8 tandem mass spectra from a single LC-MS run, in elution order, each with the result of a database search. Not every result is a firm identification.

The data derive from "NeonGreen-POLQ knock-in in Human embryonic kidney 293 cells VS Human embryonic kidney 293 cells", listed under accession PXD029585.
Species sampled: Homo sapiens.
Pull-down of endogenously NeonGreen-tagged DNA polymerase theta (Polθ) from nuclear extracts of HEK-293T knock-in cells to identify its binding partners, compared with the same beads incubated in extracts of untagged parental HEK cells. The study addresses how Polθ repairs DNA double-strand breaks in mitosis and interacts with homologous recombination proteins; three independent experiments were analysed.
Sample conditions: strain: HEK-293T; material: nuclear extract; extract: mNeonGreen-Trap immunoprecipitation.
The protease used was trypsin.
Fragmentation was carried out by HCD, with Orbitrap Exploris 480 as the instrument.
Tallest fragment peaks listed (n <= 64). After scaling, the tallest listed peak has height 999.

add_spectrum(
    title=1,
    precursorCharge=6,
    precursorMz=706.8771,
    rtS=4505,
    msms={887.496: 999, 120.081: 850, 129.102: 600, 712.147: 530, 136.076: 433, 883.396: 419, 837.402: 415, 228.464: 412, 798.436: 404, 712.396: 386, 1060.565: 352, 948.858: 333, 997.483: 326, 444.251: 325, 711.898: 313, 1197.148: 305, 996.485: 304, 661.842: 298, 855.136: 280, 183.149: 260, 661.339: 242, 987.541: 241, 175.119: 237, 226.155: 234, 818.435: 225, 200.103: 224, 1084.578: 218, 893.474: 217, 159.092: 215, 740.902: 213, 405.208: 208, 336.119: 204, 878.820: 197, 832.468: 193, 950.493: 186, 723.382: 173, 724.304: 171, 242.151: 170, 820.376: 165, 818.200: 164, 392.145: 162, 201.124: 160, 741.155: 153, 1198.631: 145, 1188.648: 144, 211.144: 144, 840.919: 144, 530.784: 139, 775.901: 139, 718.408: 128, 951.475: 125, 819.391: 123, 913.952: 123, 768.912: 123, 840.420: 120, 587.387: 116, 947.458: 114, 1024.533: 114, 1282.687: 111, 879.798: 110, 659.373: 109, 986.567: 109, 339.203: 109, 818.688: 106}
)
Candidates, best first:
- QWHSQGLLQAQDPLAGLPKPERGPQSLDKPMNMLSVLR (90%)
Mods: none
Elemental formula: C186H303N55O54S2
Calculated mass: 4235.2096 Da
Error: +2.2 ppm
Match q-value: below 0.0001
Explained peaks: 159.09: immonium W, 175.12: y(1), 242.15: int LAG, 339.20: int PLAG, 530.78: y(9)²⁺, 587.39: y(5), 723.38: y(19)³⁺, 724.30: b(6), 798.44: y(21)³⁺, 819.39: b(7)-H2O, 820.38: b(7)-NH3, 832.47: y(7), 837.40: b(7), 855.14: y(23)³⁺, 878.82: y(24)³⁺, 893.47: y(16)²⁺, 913.95: b(17)-NH3²⁺, 948.86: y(26)³⁺, 950.49: b(8), 1060.57: y(9), 1084.58: y(19)²⁺, 1188.65: y(10), 1197.15: y(21)²⁺
Apparently also in the isolation window: KPPEADMNIFEDIGDYVPSTTKTPR [z=4] - 226.16: b(2), 883.40: b(8), 887.50: y(8), 986.57: y(9), 996.49: b(9)

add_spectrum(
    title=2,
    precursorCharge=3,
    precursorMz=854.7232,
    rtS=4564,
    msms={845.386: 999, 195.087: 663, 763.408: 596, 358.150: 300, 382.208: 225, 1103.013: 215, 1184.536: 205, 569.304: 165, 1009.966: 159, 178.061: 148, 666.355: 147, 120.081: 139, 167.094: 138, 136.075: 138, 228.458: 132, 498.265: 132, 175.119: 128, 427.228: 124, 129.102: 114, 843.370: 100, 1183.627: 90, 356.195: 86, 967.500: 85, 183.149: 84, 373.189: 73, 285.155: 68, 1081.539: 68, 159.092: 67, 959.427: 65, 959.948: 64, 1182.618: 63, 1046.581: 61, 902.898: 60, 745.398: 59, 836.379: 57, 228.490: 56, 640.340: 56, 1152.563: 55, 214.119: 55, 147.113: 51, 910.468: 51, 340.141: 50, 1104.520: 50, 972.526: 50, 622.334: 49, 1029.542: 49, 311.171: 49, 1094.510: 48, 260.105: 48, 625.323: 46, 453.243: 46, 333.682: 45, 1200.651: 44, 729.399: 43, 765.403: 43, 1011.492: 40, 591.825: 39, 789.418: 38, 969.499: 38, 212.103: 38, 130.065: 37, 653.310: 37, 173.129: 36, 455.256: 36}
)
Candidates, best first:
- GHYWTIDPASEFMFEEGSFRR (90%)
Mods: none
Elemental formula: C117H160N30O34S
Calculated mass: 2561.1434 Da
Error: +1.7 ppm
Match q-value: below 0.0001
Explained peaks: 120.08: immonium F, 136.08: immonium Y, 159.09: immonium W, 167.09: a(2), 175.12: y(1), 195.09: b(2), 340.14: b(3)-H2O, 358.15: b(3), 622.33: y(5), 653.31: y(10)²⁺, 836.38: y(14)-H2O²⁺, 845.39: y(14)²⁺, 902.90: y(15)²⁺, 1009.97: y(17)²⁺, 1103.01: y(18)²⁺, 1184.54: y(19)²⁺

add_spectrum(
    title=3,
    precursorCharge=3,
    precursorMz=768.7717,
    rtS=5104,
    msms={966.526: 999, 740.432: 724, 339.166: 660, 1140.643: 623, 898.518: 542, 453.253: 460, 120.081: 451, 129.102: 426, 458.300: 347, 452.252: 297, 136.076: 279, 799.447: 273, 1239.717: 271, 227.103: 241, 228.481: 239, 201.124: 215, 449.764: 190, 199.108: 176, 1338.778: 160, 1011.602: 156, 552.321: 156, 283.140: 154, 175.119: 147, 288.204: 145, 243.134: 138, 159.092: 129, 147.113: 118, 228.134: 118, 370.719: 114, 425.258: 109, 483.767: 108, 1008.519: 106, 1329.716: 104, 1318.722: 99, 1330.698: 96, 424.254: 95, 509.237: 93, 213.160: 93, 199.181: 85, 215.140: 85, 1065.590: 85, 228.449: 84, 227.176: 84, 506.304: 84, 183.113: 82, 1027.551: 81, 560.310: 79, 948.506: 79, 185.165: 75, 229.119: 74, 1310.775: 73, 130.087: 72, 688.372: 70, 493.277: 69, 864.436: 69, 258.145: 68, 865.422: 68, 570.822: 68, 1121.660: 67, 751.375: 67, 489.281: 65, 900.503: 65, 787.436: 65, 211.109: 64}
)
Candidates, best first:
- GRILIMDVIEVVPEPGQPLTK (90%)
Mods: none
Elemental formula: C104H178N26O30S
Calculated mass: 2303.2923 Da
Error: +0.4 ppm
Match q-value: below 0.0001
Explained peaks: 129.10: y(1)-H2O, 130.09: y(1)-NH3, 147.11: y(1), 185.17: int VI-CO, 199.11: int PE-CO, 199.18: int IL-CO, 201.12: int EV-CO, 211.11: int EV-H2O, 213.16: int VI, 215.14: int LT, 227.10: int PE, 227.18: int IL, 229.12: int EV, 243.13: int IE, 283.14: int PGQ, 370.72: y(7)²⁺, 449.76: b(8)²⁺, 458.30: y(4), 483.77: y(9)²⁺, 493.28: int PGQPL, 506.30: b(9)²⁺, 509.24: int PEPGQ, 570.82: b(10)²⁺, 740.43: y(7), 799.45: b(7), 898.52: b(8), 948.51: y(9)-H2O, 966.53: y(9), 1011.60: b(9), 1065.59: y(10), 1140.64: b(10), 1239.72: b(11), 1338.78: b(12)

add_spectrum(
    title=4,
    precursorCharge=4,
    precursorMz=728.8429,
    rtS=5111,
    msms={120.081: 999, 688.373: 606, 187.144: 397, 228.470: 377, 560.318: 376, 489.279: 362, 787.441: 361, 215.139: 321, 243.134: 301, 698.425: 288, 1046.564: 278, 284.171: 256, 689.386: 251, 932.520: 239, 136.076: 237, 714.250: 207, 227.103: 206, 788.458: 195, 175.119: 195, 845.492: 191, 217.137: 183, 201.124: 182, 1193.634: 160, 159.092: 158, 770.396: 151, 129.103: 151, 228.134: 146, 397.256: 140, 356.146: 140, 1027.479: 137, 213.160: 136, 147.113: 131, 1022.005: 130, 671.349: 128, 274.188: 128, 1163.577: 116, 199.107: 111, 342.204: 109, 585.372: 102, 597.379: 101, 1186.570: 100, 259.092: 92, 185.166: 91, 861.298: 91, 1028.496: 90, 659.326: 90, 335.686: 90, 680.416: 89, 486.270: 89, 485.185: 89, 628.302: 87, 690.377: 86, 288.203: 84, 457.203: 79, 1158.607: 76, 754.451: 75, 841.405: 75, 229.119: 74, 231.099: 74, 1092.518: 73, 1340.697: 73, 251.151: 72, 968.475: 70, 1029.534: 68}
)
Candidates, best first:
- IEVSTEEAPEEENDFFNSFTTVLHK (99%)
Mods: none
Elemental formula: C129H190N30O47
Calculated mass: 2911.3400 Da
Error: +0.9 ppm
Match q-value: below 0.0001
Explained peaks: 120.08: immonium F, 129.10: y(1)-H2O, 147.11: y(1), 215.14: a(2), 243.13: b(2), 284.17: y(2), 342.20: b(3), 356.15: int PEE, 397.26: y(3), 485.19: int PEEE, 597.38: y(5), 659.33: b(6), 680.42: y(6)-H2O, 698.43: y(6), 845.49: y(7), 932.52: y(8), 1027.48: y(17)²⁺, 1029.53: y(9)-NH3, 1046.56: y(9), 1193.63: y(10), 1340.70: y(11)

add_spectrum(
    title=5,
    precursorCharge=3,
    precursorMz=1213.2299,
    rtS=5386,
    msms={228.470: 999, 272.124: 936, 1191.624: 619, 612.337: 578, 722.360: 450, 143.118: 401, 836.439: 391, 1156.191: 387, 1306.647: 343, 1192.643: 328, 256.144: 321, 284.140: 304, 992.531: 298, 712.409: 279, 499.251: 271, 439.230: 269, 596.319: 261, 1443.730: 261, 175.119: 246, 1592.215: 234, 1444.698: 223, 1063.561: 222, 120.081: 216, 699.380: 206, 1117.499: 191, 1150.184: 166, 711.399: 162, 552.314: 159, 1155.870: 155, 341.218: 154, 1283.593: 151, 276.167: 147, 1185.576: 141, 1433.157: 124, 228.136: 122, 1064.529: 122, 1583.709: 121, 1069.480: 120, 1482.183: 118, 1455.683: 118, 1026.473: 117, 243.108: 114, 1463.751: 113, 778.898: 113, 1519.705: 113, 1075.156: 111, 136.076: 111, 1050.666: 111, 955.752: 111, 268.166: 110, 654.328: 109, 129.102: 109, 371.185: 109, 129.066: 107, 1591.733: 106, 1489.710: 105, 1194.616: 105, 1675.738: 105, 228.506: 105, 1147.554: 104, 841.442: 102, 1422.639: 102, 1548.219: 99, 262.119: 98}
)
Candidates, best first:
- GLPWSCSVEDVQNFLSDCTIHDGAAGVHFIYTR (90%)
Mods: none
Elemental formula: C161H237N43O50S2
Calculated mass: 3636.6766 Da
Error: -2.4 ppm
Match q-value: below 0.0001
Explained peaks: 120.08: immonium F, 136.08: immonium Y, 143.12: a(2), 175.12: y(1), 228.14: int AGV, 268.17: b(3), 276.17: y(2), 439.23: y(3), 552.31: y(4), 596.32: y(11)²⁺, 699.38: y(5), 722.36: y(13)²⁺, 778.90: y(14)²⁺, 836.44: y(6), 992.53: y(8), 1063.56: y(9), 1191.62: y(11), 1283.59: b(12)-H2O, 1306.65: y(12), 1443.73: y(13), 1583.71: y(29)-H2O²⁺, 1591.73: b(30)-NH3²⁺

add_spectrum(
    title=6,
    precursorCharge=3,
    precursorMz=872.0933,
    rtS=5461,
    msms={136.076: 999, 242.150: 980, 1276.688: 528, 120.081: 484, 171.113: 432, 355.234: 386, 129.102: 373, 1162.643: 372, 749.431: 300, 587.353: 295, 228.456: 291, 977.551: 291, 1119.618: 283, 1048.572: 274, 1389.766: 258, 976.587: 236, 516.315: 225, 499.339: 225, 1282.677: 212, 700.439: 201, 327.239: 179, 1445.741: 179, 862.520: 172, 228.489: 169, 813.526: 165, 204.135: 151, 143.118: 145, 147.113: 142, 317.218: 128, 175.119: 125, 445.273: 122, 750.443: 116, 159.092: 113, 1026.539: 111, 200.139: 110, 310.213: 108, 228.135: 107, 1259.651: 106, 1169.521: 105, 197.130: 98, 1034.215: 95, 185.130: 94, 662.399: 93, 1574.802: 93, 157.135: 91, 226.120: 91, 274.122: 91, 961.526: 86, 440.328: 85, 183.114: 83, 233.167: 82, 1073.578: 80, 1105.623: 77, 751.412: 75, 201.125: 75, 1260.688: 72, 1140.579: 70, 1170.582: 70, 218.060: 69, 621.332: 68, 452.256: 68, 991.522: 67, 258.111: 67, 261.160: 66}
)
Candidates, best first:
- LGCGSFAGSFLEYYAADISYPVRK (99%)
Mods: none
Elemental formula: C121H176N28O35S
Calculated mass: 2613.2574 Da
Error: +0.3 ppm
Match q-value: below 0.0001
Explained peaks: 120.08: immonium F, 129.10: y(1)-H2O, 136.08: immonium Y, 143.12: a(2), 147.11: y(1), 171.11: b(2), 218.06: int GCG, 258.11: int AAD, 274.12: b(3), 499.34: y(4), 662.40: y(5), 749.43: y(6), 862.52: y(7), 977.55: y(8), 1048.57: y(9), 1119.62: y(10), 1169.52: b(12), 1282.68: y(11), 1445.74: y(12), 1574.80: y(13)
Apparently also in the isolation window: GLALLNGEYLLAAQLGK [z=2] - 204.14: y(2), 242.15: b(3), 317.22: y(3), 355.23: b(4), 516.32: y(5), 587.35: y(6), 700.44: y(7), 976.59: y(9), 1105.62: y(10), 1162.64: y(11), 1276.69: y(12), 1389.77: y(13)

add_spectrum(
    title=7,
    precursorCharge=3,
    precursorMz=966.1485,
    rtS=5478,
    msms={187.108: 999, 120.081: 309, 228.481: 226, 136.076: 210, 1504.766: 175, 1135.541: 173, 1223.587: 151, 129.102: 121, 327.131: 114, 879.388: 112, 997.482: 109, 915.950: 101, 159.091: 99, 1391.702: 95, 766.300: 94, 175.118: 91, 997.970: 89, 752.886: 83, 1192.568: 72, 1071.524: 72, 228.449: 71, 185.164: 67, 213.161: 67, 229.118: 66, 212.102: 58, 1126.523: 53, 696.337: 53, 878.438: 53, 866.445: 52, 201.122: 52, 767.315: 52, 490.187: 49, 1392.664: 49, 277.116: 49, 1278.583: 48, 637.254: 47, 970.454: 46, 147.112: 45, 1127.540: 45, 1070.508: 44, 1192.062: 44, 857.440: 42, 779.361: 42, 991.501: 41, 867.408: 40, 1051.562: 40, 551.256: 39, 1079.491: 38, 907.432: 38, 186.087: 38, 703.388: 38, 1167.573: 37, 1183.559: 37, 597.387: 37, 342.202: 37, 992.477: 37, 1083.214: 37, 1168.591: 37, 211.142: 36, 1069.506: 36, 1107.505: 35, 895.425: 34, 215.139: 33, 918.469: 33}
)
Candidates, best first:
- EKDDVSERGYVILPNDYFEIVEVPA (90%)
Mods: none
Elemental formula: C131H198N30O44
Calculated mass: 2895.4178 Da
Error: +2.0 ppm
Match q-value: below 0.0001
Explained peaks: 120.08: immonium F, 136.08: immonium Y, 185.16: int VI-CO, 187.11: y(2), 201.12: int VE-CO, 211.14: int LP, 212.10: int PN, 213.16: int VI, 229.12: int VE, 277.12: int FE, 327.13: int PND, 342.20: int EIV, 696.34: b(12)²⁺, 752.89: b(13)²⁺, 766.30: int PNDYFE, 907.43: b(16)-NH3²⁺, 915.95: b(16)²⁺, 997.48: b(17)²⁺, 1126.52: b(19)-H2O²⁺, 1135.54: b(19)²⁺, 1183.56: b(20)-NH3²⁺, 1192.06: b(20)²⁺, 1192.57: b(20)²⁺ 13C, 1278.58: b(11), 1391.70: b(12), 1392.66: y(12), 1504.77: b(13)

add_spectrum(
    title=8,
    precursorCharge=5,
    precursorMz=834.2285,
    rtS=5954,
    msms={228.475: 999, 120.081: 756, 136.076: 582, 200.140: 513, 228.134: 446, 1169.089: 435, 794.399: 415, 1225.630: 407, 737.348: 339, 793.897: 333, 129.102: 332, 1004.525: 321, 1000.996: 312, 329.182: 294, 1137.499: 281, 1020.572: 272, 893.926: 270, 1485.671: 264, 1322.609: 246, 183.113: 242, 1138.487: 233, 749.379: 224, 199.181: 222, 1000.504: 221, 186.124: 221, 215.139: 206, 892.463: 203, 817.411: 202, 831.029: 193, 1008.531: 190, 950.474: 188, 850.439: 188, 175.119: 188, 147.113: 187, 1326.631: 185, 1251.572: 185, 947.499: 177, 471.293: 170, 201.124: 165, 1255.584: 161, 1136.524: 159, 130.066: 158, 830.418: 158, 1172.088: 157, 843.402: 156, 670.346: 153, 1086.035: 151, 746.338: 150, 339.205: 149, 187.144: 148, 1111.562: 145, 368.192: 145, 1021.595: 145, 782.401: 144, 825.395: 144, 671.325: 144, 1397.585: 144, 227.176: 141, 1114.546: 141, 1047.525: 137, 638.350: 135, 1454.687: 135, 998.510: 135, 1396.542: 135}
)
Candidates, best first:
- QVSDDLTERAATFGLILDDVSLTHLTFGKEFTEAVEAK (60%)
Explained peaks: 120.08: immonium F, 129.10: y(1)-H2O, 147.11: y(1), 200.14: a(2), 201.12: y(2)-NH3, 228.13: b(2), 329.18: y(3)-H2O, 737.35: b(14)-H2O²⁺, 793.90: b(15)-H2O²⁺, 794.40: b(15)-NH3²⁺, 817.41: y(22)³⁺, 850.44: b(16)-H2O²⁺, 1004.53: y(18)²⁺, 1111.56: y(20)²⁺, 1169.09: y(21)²⁺, 1172.09: b(22)-NH3²⁺, 1225.63: y(22)²⁺